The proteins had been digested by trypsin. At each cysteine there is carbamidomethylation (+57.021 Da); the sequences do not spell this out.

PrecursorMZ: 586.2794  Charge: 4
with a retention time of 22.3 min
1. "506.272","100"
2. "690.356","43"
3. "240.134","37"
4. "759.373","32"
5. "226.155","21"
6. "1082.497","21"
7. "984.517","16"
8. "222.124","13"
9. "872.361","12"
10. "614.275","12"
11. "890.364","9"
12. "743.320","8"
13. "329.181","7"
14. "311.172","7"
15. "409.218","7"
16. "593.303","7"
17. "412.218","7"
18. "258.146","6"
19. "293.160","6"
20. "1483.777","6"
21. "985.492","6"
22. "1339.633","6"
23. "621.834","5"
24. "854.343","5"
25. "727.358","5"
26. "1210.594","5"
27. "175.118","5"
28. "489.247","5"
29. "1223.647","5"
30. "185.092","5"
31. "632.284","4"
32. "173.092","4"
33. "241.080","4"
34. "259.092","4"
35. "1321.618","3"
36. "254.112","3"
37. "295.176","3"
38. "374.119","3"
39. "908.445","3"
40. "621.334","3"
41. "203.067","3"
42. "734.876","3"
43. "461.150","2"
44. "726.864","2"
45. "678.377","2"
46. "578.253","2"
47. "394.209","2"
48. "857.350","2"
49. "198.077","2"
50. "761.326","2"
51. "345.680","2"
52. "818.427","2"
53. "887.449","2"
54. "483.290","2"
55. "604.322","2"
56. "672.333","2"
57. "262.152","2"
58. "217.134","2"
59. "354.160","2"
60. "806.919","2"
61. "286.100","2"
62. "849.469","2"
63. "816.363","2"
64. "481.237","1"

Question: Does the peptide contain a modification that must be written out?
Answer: Yes, the peptide has phosphorylation on S14.

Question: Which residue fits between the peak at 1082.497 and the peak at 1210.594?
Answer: Peak-to-peak difference 128.097; matches lysine (K), residue mass 128.095.

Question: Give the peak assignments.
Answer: 175.118 is y1 +R; 262.152 is y2 +S; 409.218 is y3 +F; 506.272 is y4 +P; 593.303 is y5 +S; 690.356 is y6 +P; 345.680 is y6^2; 857.350 is y7 +S[+79.9663]; 1082.497 is y9 +PK; 1210.594 is y10 +K; 1339.633 is y11 +E; 726.864 is y12^2 +I; 258.146 is b2 +EK; 329.181 is b3 +A; 632.284 is b6 +TSD; 761.326 is b7 +E; 890.364 is b8 +E; 489.247 is y4-NH3; 759.373 is y7-H3PO4; 984.517 is y9-H3PO4; 1321.618 is y11-H2O; 621.334 is y11-H3PO4^2; 1483.777 is y13-H3PO4; 806.919 is y14-H3PO4^2; 240.134 is b2-H2O; 311.172 is b3-H2O; 412.218 is b4-H2O; 614.275 is b6-H2O; 743.320 is b7-H2O; 872.361 is b8-H2O; 173.092 is internal AT; 185.092 is internal PS; 203.067 is internal SD; 226.155 is internal KP; 241.080 is internal EE-H2O; 259.092 is internal EE; 374.119 is internal DEE; 461.150 is internal SDEE; 483.290 is internal EKPK

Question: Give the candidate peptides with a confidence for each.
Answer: EKATSDEEIEKPKS[+79.9663]PSPFSR, very strong

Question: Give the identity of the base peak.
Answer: m/z 506.272 is identified as y4, representing the last 4 residues (PFSR), charge 1+.